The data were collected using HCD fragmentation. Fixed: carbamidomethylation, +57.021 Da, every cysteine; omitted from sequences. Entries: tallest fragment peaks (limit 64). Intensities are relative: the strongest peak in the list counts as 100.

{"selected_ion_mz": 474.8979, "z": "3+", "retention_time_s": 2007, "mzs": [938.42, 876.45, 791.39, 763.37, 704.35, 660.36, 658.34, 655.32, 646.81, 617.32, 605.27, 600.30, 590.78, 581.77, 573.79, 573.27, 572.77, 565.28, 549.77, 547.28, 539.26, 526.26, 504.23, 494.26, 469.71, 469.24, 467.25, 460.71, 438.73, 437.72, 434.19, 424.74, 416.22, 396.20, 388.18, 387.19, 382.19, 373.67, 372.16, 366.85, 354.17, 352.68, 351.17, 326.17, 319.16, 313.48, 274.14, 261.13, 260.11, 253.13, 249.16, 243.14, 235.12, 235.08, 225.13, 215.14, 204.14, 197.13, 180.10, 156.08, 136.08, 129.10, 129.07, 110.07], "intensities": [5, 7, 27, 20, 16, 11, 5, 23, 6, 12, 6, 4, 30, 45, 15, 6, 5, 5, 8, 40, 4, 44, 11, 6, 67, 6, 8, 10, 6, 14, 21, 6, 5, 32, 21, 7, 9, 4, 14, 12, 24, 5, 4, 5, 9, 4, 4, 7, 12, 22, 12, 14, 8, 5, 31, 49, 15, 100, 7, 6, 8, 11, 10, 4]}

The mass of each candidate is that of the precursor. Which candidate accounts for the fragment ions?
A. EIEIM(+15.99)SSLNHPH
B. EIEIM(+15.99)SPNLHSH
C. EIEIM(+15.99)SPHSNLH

Option A.

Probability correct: 99%
Peaks accounted for:
  156.08 y1
  253.13 y2
  504.23 y4
  617.32 y5
  704.35 y6
  352.68 y6++
  791.39 y7
  396.20 y7++
  938.42 y8
  469.71 y8++
  526.26 y9++
  351.17 y9+++
  590.78 y10++
  243.14 b2
  235.12 y2-H2O
  387.19 y7-H2O++
  437.72 y8-CH4SO++
  460.71 y8-H2O++
  494.26 y9-CH4SO++
  581.77 y10-H2O++
  225.13 b2-H2O
  354.17 b3-H2O
  467.25 b4-H2O
  215.14 a2
  235.08 internal M(+15.99)S
  261.13 internal IM(+15.99)
  110.07 Imm-H